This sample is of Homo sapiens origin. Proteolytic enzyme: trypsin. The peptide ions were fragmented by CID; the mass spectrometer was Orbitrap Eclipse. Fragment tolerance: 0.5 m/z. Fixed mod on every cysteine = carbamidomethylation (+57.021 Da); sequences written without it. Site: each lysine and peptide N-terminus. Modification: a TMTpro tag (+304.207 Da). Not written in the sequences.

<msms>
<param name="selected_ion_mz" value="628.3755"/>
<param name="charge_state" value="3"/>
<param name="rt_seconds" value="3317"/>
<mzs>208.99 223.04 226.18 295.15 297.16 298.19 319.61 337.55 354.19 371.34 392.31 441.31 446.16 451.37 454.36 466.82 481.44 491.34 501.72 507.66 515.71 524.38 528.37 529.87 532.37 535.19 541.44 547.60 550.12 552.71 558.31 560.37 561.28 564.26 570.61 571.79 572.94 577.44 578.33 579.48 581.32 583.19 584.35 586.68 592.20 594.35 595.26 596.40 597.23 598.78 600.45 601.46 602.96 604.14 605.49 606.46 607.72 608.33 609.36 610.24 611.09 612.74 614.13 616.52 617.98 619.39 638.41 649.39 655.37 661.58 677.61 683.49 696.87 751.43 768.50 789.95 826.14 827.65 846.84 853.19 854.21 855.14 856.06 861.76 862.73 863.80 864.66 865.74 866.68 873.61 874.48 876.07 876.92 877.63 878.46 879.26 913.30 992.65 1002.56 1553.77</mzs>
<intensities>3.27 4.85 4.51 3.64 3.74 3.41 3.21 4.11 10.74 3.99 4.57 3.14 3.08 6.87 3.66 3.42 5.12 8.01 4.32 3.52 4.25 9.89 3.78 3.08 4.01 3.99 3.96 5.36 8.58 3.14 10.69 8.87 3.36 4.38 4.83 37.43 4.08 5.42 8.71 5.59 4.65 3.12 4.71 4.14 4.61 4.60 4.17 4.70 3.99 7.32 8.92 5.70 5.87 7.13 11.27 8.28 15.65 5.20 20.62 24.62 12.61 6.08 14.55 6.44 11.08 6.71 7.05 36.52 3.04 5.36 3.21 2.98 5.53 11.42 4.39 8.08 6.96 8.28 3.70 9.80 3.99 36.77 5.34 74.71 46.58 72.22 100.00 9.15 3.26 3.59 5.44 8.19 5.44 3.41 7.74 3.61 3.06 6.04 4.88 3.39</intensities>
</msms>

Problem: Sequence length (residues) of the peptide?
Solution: Length: 14 residues.

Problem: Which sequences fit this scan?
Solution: SVSAPQQIINPIRR (confident)

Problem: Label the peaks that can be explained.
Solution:
b1	392.31
y7^2+	441.31
b2	491.34
y4-NH3	524.38
y4	541.44
b8^2+	558.31
b3-H2O	560.37
b3-H2O iso1	561.28
b3	578.33
y10-NH3^2+ or y10-H2O^2+	609.36
y10^2+	617.98
y5-NH3	638.41
b4	649.39
y5	655.37
y12^2+	696.87
y6-NH3	751.43
y6	768.50
b13^2+	855.14
b6	874.48
b7	1002.56